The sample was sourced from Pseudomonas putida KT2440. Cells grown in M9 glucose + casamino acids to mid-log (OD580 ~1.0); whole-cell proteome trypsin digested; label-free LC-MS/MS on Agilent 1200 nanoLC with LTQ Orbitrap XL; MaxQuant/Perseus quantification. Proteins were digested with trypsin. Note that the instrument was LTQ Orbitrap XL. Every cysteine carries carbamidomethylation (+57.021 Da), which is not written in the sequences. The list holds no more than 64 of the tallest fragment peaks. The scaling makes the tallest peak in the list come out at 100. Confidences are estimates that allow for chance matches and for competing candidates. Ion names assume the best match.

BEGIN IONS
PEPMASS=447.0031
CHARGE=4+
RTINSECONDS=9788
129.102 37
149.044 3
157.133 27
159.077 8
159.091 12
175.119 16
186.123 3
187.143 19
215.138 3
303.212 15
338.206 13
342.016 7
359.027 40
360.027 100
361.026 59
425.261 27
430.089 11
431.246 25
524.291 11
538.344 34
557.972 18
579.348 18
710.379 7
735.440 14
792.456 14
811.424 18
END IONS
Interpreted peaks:
* 175.119 = y1 +R
* 425.261 = y3 +HL
* 538.344 = y4 +I
* 338.206 = y5 2+ +H
* 431.246 = y6 2+ +W
* 524.291 = y12 3+
* 557.972 = y13 3+ +T
* 215.138 = b2 +LT
* 792.456 = b7-NH3
* 187.143 = a2
* 159.091 = Imm-W
Interpretation: LTLLRPDDWHIHLR (99%)
Modifications: none | Calculated mass: 1783.9846 Da | Bond coverage: 7 of 13 | Protein's organism: Pseudomonas putida | Observed mass: 1783.983 Da